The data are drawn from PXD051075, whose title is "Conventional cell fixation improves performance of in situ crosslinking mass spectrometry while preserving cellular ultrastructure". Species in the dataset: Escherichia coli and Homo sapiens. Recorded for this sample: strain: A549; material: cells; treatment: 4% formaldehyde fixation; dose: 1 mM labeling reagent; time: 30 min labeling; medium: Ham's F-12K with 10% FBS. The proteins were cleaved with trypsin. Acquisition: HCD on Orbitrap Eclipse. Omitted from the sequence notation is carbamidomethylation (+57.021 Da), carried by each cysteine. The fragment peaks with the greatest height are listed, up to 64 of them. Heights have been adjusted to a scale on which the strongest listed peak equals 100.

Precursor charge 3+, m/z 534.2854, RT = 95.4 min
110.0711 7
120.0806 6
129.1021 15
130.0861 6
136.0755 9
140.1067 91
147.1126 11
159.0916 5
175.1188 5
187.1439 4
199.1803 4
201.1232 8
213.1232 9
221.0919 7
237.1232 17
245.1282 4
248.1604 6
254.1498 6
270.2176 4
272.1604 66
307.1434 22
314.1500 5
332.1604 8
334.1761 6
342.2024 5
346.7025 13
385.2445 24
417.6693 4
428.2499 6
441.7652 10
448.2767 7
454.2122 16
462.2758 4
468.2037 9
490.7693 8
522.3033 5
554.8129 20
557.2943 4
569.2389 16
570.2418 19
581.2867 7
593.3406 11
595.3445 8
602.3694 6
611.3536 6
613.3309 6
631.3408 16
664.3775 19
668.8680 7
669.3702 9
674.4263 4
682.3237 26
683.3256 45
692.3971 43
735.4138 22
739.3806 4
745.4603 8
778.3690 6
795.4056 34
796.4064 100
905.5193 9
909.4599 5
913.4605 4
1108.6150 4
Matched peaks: H immonium at 110.07, F immonium at 120.08, y1-H2O at 129.10, y1-NH3 at 130.09, y1 at 147.11, y2 at 248.16, y6²⁺ at 346.70, y4 at 448.28, b4 at 468.20, b5 at 581.29, y5 at 595.34, y6 at 692.40, b7-H2O at 778.37, b8 at 909.46
Top hit: VCAHITNIPFSITK [fairly high]
Error: -6.2 ppm; Matched intensity: 16%; Observed mass: 1599.834 Da